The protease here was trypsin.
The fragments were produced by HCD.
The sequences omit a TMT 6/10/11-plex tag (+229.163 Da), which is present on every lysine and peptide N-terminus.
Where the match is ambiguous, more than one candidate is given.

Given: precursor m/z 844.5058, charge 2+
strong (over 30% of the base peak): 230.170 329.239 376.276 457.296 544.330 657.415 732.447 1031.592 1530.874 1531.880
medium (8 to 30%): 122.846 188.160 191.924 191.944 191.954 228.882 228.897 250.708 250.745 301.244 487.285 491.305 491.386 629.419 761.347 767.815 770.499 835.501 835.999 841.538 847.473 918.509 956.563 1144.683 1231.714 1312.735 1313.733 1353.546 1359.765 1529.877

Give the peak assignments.
- 376.276: y1
- 491.305: y2
- 732.447: y4
- 847.473: y5
- 918.509: y6
- 1031.592: y7
- 1144.683: y8
- 1231.714: y9
- 1359.765: y10
- 329.239: b1
- 457.296: b2
- 544.330: b3
- 657.415: b4
- 770.499: b5
- 841.538: b6
- 956.563: b7
- 1312.735: b10
- 301.244: a1
- 629.419: a4
- 835.501: precursor-H2O^2
- 835.999: precursor-NH3^2
- 230.170: cleaved tag
- 1313.733: b10 M+1

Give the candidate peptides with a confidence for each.
VQSIIADQLDK
Posterior probability: 99%

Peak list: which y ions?
y1, y2, y4, y5, y6, y7, y8, y9 and y10.

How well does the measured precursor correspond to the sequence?
Theoretical m/z 844.5034; mass error +2.9 ppm.

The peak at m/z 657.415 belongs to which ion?
m/z 657.415 is b4: the first 4 residues (VQSI), charge 1+.